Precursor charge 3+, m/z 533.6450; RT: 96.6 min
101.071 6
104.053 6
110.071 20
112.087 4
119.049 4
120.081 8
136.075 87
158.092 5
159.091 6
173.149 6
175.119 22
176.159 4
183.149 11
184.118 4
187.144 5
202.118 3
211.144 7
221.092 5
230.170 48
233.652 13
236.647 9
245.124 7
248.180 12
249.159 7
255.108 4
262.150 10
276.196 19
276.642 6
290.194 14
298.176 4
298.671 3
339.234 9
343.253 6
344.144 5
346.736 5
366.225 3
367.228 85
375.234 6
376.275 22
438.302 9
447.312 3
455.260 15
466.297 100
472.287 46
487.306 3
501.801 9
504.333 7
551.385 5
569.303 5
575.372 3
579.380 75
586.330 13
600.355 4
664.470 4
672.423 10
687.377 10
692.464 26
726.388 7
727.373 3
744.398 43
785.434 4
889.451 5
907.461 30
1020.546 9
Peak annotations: {"110.071": "imm. H", "112.087": "imm. R-NH3", "136.075": "imm. Y", "158.092": "y1-NH3+", "175.119": "y1+", "183.149": "internal PL-CO", "184.118": "b1++", "211.144": "internal PL", "221.092": "internal YG", "230.170": "intact tag", "233.652": "b2++", "236.647": "y4++", "245.124": "y2-NH3+", "262.150": "y2+", "290.194": "b3++", "298.176": "internal PLS", "339.234": "a1+", "346.736": "b4++", "367.228": "b1+", "375.234": "y3+", "438.302": "a2+", "455.260": "y4-NH3+", "466.297": "b2+", "472.287": "y4+", "551.385": "a3+", "569.303": "y5-NH3+", "579.380": "b3+", "586.330": "y5+", "664.470": "a4+", "687.377": "y6+", "692.464": "b4+", "726.388": "y7-H2O+", "727.373": "y7-NH3+", "744.398": "y7+", "889.451": "y8-H2O+", "907.461": "y8+", "1020.546": "y9+"}
Candidate: (tmt)-HVLLYGTNPLSR - almost certain
Modifications: a TMT 6/10/11-plex tag on the N-terminus; Calculated monoisotopic mass: 1597.9143 Da; Mass error: -0.7 ppm; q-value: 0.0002; Source protein: Histone deacetylase 7 (Hdac7, Q8C2B3); Observed mass: 1597.913 Da; Stretches of unproven order: none

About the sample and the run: Taxon: Mus musculus. Experimental condition: material: primary lung fibroblasts; tmt channels: control, hypoosmotic, hyperosmotic, low temperature, high temperature (duplicates) mixed in one run. The proteins had been digested by trypsin. Fragmentation by HCD; spectra measured on Q Exactive.